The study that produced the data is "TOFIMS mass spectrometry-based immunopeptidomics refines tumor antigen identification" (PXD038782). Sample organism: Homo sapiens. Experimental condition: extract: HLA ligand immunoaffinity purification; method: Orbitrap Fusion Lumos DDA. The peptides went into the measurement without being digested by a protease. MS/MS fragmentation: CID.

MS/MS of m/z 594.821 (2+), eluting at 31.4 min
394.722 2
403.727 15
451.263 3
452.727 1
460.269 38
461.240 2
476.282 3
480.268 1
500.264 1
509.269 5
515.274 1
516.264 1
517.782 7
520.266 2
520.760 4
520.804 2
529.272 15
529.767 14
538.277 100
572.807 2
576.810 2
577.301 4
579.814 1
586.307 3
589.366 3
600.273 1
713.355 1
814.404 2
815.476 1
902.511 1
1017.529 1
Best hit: GPDSSRLTSRL [99%]
PTMs: none | Share of listed intensity explained: 38% | Bonds covered: 6 of 10 | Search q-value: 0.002 | Precursor neutral mass: 1187.627 Da | Order not fixed by the main ion series: G1-P2, S4-R6, S9-R10
Matched peaks:
* 476.282 = y4
* 589.366 = y5
* 460.269 = y8^2
* 517.782 = y9^2
* 600.273 = b6
* 713.355 = b7
* 814.404 = b8
* 529.272 = b10^2
* 815.476 = y7-NH3
* 902.511 = y8-NH3
* 451.263 = y8-H2O^2
* 1017.529 = y9-NH3
* 509.269 = y9-NH3^2
* 520.266 = b10-H2O^2
* 520.760 = b10-NH3^2
* 586.307 = parent-NH3^2